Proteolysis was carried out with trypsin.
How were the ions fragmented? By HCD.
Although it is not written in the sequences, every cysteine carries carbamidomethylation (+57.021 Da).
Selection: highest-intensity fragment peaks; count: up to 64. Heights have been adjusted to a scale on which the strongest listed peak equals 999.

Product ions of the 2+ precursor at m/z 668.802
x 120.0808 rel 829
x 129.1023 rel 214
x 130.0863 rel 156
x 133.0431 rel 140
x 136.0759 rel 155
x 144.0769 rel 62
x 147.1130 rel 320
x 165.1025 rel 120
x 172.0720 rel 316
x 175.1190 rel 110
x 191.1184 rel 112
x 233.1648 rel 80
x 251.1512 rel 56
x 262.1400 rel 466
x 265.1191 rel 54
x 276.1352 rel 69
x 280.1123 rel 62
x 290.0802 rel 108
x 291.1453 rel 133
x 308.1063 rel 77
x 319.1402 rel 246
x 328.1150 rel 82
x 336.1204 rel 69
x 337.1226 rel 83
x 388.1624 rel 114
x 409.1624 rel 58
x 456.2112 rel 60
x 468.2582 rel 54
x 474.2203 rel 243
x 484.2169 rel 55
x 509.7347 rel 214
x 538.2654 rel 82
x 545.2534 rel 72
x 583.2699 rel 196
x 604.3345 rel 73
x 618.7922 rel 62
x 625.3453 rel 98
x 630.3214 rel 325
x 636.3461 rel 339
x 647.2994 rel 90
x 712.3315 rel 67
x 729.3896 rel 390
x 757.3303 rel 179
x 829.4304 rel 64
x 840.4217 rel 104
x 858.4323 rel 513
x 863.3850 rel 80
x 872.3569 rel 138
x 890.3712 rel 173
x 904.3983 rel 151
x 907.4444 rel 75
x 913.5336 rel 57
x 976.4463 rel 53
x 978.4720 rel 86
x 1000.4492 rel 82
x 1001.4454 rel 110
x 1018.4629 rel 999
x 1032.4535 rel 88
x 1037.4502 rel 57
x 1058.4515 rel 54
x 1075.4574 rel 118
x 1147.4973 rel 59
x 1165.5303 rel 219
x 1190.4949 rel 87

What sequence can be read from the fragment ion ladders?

The neutral mass of the precursor (m/z 668.802, 2+) is 1335.589 Da.

Here is the y series, read from the C-terminus and starting from water plus a proton (19.018):
y1 147.1130: +128.0952 = K
y2 262.1400: +115.0270 = D
y4 474.2203: +212.0803 = a gap consistent with D + P
y5 630.3214: +156.1011 = R
y6 729.3896: +99.0682 = V
y7 858.4323: +129.0427 = E
y8 1018.4629: +160.0306 = C(+57.02)
y9 1165.5303: +147.0674 = F
From: last y ion; to: whole peptide (MH+); difference: 171.07 = a gap consistent with G + N

b ladder, read from the N-terminal end, beginning with a proton (1.007):
b2 172.0720: +171.0647 = a gap consistent with G + N
b3 319.1402: +147.0682 = F
b? 863.3850: +544.2448 = a gap, not read here
b? 1075.4574: +212.0724 = a gap consistent with D + P
b? 1190.4949: +115.0375 = D
Delta (MH+ - H2O - last b): 128.09 = K

So far the sequence reads (171.0647 Da)FCEVR(212.0724 Da)DK, with masses in place of the unread parts.

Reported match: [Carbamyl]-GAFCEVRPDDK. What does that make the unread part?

- [Carbamyl]-GA: calculated 171.064, observed 171.0647
- PD: calculated 212.080, observed 212.0724
Peptide mass: 1335.588 Da (calculated).

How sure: 99%
Fragment ions: 147.1130 -> y1, 262.1400 -> y2, 474.2203 -> y4, 630.3214 -> y5, 729.3896 -> y6, 858.4323 -> y7, 1018.4629 -> y8, 509.7347 -> y8^2+, 1165.5303 -> y9, 583.2699 -> y9^2+, 618.7922 -> y10^2+, 172.0720 -> b2, 319.1402 -> b3, 863.3850 -> b7, 1075.4574 -> b9, 1190.4949 -> b10, 129.1023 -> y1-H2O, 130.0863 -> y1-NH3, 456.2112 -> y4-H2O, 840.4217 -> y7-H2O, 1000.4492 -> y8-H2O, 1001.4454 -> y8-NH3, 144.0769 -> a2, 291.1453 -> a3, 280.1123 -> int. FC-CO, 290.0802 -> int. CE, 308.1063 -> int. FC, 328.1150 -> int. PDD, 468.2582 -> int. VRPD, 484.2169 -> int. RPDD, 545.2534 -> int. CEVR, 120.0808 -> imm. F, 133.0431 -> imm. C(cam)